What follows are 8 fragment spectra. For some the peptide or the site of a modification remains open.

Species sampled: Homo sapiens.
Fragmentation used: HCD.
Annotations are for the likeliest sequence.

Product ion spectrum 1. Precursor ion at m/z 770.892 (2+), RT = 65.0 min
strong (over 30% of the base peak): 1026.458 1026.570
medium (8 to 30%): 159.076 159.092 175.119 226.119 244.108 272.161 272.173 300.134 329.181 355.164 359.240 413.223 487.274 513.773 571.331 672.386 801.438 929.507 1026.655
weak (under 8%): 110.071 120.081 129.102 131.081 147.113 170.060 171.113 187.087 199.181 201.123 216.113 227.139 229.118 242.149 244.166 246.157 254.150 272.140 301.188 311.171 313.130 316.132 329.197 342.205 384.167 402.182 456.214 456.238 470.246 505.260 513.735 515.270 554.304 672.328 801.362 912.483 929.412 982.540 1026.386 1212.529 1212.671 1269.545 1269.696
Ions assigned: 131.081: a(2), 159.076: b(2), 159.092: imm W, 175.119: y(1), 242.149: int ALG, 244.166: a(3), 246.157: y(2), 254.150: b(3)-H2O, 272.161: b(3), 301.188: a(4), 311.171: b(4)-H2O, 329.181: b(4), 355.164: int PQE, 359.240: y(3), 456.238: y(8)-H2O++, 505.260: y(9)-NH3++, 513.773: y(9)++, 515.270: b(5), 554.304: y(5)-NH3
Candidate: SALGWPQETPDLAR
Certainty: 99%
PTMs: none
Taxon: Homo sapiens
Order not fixed by the main ion series: S1-A2, P6-D11

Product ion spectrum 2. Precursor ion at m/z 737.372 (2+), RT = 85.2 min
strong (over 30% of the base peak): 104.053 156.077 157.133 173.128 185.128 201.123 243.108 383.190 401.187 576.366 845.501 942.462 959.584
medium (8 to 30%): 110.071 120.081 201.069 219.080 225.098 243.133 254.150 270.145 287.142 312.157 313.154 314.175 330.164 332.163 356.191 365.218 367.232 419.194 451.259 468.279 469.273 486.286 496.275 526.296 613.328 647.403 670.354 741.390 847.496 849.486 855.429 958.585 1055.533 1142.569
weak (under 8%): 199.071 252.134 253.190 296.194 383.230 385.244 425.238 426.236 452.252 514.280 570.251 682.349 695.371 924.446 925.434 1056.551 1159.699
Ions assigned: 104.053: imm M, 110.071: imm H, 156.077: y(1), 173.128: a(2), 201.069: int MS-H2O, 201.123: b(2), 219.080: int MS, 225.098: y(2)-H2O, 243.108: y(2), 332.163: b(3), 356.191: y(3), 401.187: b(4)-H2O, 419.194: b(4), 451.259: y(4)-H2O, 469.273: y(4), 526.296: y(5), 613.328: y(6), 670.354: y(7), 741.390: y(8), 855.429: y(9), 924.446: y(10)-H2O, 925.434: y(10)-NH3, 942.462: y(10), 1055.533: y(11), 1142.569: y(12)
Candidate: SLMSISNAGSGLLSH
Certainty: 99%
PTMs: none
Taxon: Homo sapiens
Order not fixed by the main ion series: S1-L2

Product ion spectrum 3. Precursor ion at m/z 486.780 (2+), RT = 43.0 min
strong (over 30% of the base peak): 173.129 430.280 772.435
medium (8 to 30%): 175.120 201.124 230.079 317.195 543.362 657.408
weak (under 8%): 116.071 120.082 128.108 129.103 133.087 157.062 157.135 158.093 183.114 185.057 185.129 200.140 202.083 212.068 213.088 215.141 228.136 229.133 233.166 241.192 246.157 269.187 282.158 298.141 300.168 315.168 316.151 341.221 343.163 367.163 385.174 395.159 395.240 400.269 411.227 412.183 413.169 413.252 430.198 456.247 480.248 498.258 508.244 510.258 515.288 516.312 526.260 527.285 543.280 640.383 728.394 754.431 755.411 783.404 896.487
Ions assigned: 157.135: int LA-CO, 158.093: y(1)-NH3, 173.129: a(2), 175.120: y(1), 183.114: b(2)-H2O, 185.129: int LA, 200.140: int NI-CO, 201.124: b(2), 202.083: int DN-CO, 228.136: int NI, 229.133: y(2)-NH3, 230.079: int DN, 246.157: y(2), 298.141: b(3)-H2O, 300.168: y(3)-NH3, 316.151: b(3), 317.195: y(3), 341.221: int NIL, 343.163: int IDN, 412.183: b(4)-H2O, 413.169: b(4)-NH3, 413.252: y(4)-NH3, 430.198: b(4), 430.280: y(4), 456.247: int IDNI, 515.288: a(5), 543.280: b(5), 543.362: y(5), 640.383: y(6)-NH3, 657.408: y(6), 754.431: y(7)-H2O, 755.411: y(7)-NH3, 772.435: y(7)
Candidate: SIDNILAAR
Certainty: 99%
PTMs: none
Taxon: Homo sapiens
Order not fixed by the main ion series: S1-I2

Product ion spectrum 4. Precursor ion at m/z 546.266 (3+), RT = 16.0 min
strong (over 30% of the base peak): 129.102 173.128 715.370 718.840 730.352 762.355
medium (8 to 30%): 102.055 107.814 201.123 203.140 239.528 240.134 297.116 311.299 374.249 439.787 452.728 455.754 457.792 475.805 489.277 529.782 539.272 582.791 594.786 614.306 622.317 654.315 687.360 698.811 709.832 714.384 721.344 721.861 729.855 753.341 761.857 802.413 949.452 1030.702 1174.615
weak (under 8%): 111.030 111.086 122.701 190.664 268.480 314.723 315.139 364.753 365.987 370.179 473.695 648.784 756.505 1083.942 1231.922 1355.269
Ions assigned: 102.055: imm E, 129.102: y(1)-H2O, 173.128: a(2), 201.123: b(2), 374.249: y(3), 489.277: y(4), 539.272: y(9)++, 594.786: y(10)-H2O++, 622.317: y(11)-CH4SO++, 654.315: y(11)++, 709.832: y(12)-H2O++, 715.370: y(6), 718.840: y(12)++, 730.352: y(13)-CH4SO++, 753.341: y(13)-H2O++, 762.355: y(13)++, 802.413: y(7), 949.452: y(8)
Candidate: LSETEKM(ox)SPEDRAK
Certainty: 99%
PTMs: oxidation on M7
Taxon: Homo sapiens
Order not fixed by the main ion series: T4-E5, P9-E10, R12-K14

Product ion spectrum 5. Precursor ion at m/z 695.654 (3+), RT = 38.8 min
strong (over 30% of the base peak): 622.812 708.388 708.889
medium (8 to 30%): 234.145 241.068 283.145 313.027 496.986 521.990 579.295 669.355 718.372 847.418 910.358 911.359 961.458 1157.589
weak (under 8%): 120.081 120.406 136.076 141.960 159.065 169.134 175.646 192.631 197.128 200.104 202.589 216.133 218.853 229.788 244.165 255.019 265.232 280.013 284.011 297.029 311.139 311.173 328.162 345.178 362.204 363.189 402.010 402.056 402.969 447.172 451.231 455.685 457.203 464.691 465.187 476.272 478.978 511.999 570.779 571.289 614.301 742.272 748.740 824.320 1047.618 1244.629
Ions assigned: 120.081: imm F, 136.076: imm Y, 216.133: y(2)-H2O, 234.145: y(2), 283.145: a(2), 311.139: b(2), 311.173: int PVN, 345.178: y(3)-H2O, 363.189: y(3), 457.203: int VNEN, 476.272: y(4), 570.779: y(10)-NH3++, 579.295: y(10)++, 614.301: y(11)-NH3++, 622.812: y(11)++, 718.372: y(6), 742.272: b(6), 824.320: b(7)-NH3, 847.418: y(7), 910.358: b(8)-H2O, 911.359: b(8)-NH3, 961.458: y(8), 1157.589: y(10), 1244.629: y(11)
Candidate: YFDDNSVSPVNENQIESK
Certainty: 99%
PTMs: none
Taxon: Homo sapiens
Order not fixed by the main ion series: Y1-F2, D3-S6, P9-V10, N13-Q14, S17-K18

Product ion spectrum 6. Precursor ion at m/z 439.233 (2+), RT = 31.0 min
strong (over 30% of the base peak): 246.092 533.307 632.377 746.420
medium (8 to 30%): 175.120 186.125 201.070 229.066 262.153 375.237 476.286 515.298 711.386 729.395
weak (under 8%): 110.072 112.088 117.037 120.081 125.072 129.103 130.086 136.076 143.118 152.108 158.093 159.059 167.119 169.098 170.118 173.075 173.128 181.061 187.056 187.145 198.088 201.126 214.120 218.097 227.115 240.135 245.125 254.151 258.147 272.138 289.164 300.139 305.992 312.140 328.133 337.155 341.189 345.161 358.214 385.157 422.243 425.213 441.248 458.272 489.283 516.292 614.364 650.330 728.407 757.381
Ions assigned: 112.088: imm R-NH3, 158.093: y(1)-NH3, 173.128: int LS-CO, 175.120: y(1), 186.125: int NV-CO, 201.126: int LS, 214.120: int NV, 218.097: a(2), 229.066: b(2)-NH3, 240.135: int VGT-H2O, 245.125: y(2)-NH3, 246.092: b(2), 258.147: int VGT, 262.153: y(2), 328.133: b(3)-NH3, 345.161: b(3), 358.214: y(3)-NH3, 375.237: y(3), 385.157: b(4)-NH3, 458.272: y(4)-H2O, 476.286: y(4), 515.298: y(5)-H2O, 533.307: y(5), 614.364: y(6)-H2O, 632.377: y(6), 728.407: y(7)-H2O, 729.395: y(7)-NH3, 746.420: y(7)
Candidate: MNVGTLSR
Certainty: 99%
PTMs: none
Taxon: Homo sapiens
Order not fixed by the main ion series: none

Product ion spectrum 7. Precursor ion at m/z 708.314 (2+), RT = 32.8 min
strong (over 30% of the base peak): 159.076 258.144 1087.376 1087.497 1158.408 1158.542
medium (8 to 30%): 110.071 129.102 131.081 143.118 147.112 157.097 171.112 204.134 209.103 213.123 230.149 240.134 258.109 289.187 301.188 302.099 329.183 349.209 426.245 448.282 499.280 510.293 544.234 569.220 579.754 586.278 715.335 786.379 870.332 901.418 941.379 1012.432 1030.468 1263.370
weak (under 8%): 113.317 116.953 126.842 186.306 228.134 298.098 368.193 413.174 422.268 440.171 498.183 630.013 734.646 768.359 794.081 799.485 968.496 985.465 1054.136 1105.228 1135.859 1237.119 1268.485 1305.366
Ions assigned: 110.071: imm H, 129.102: y(1)-H2O, 131.081: a(2), 147.112: y(1), 159.076: b(2), 228.134: int GVA, 230.149: a(3), 240.134: b(3)-H2O, 258.109: int AGE, 258.144: b(3), 289.187: y(3), 301.188: a(4), 302.099: int GED, 329.183: b(4), 368.193: b(5)-H2O, 426.245: y(4), 440.171: int C(cam)HAA, 544.234: y(10)++, 579.754: y(11)++, 586.278: y(5), 768.359: y(7)-H2O, 1012.432: y(9)-H2O
Candidate: TGVAGEDAEC(cam)HAAK
Certainty: 99%
PTMs: carbamidomethylation on C10
Taxon: Homo sapiens
Order not fixed by the main ion series: T1-G2, G5-E9

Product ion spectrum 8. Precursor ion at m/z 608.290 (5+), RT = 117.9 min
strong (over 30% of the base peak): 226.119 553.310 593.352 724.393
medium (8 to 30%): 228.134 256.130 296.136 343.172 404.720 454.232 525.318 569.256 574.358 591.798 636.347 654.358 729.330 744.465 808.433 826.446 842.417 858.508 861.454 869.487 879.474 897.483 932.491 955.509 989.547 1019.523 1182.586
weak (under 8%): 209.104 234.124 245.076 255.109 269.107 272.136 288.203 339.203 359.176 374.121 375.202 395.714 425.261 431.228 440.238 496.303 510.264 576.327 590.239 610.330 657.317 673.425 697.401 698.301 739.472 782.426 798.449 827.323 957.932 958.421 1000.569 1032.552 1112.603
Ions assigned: 209.104: int AH, 245.076: int DE, 255.109: b(2)-NH3, 269.107: int HM, 272.136: b(2), 288.203: y(2), 296.136: int SAH, 343.172: b(3), 374.121: int DEE, 404.720: b(8)-H2O++, 425.261: y(3), 431.228: y(7)++, 440.238: b(9)-H2O++, 496.303: y(4), 510.264: y(9)++, 525.318: a(5), 553.310: b(5), 576.327: y(5)-NH3, 591.798: y(10)++, 593.352: y(5), 636.347: b(6)-H2O, 654.358: b(6), 657.317: y(11)++, 724.393: y(6), 798.449: a(8), 808.433: b(8)-H2O, 826.446: b(8), 861.454: y(7), 869.487: a(9), 879.474: b(9)-H2O, 897.483: b(9), 932.491: y(8), 957.932: y(16)++, 1019.523: y(9), 1182.586: y(10)
Candidate: DRAPLTATAPQ(deam)LDDEEMYSAHMPAHLR
Certainty: 55%
Not ruled out: DRAPLTATAPQLDDEEMYSAHMPAHLR isolated at M+1 (45%)
Taxon: Homo sapiens